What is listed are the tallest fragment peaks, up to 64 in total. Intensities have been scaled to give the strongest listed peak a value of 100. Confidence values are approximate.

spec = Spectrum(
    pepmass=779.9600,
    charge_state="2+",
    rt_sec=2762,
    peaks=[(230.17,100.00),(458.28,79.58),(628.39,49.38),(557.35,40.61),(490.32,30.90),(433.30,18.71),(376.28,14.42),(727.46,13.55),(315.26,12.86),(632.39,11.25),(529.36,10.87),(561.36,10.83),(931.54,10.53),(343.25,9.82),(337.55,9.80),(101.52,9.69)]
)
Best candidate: [+229.1629]-IDVAVEAAAGGK[+229.1629] (99%)
Modified residues: a TMT 6/10/11-plex tag on the N-terminus and a TMT 6/10/11-plex tag on K12
Chemical formula: C63[13C]8H121N15[15N]2O21
Theoretical neutral mass: 1557.9132 Da
Precursor mass error: -5.0 ppm
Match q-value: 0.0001
From protein: Dihydrolipoyl dehydrogenase (dldh, Q803L1)
Fragment ions: tag ion = 230.17, a(1) = 315.26, b(1) = 343.25, y(1) = 376.28, y(2) = 433.30, b(2) = 458.28, y(3) = 490.32, a(3) = 529.36, b(3) = 557.35, y(4) = 561.36, b(4) = 628.39, y(5) = 632.39, b(5) = 727.46, y(8) = 931.54

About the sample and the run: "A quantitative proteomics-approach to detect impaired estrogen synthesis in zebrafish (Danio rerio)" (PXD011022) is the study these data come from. Species of origin: Danio rerio. Zebrafish were exposed for 21 days to the aromatase inhibitor fadrozole at 0, 0.1, 1 and 10 µg/L in a fish short-term reproduction assay to link aromatase inhibition with reproductive effects. Liver and gonad proteomes of each sex were quantified by TMT-6plex, with the dose groups and replicates pooled into one multiplexed run per tissue. Sample details: material: liver; time: 21 days exposure. Proteins were subjected to digestion with trypsin. The instrument in this experiment was Q Exactive.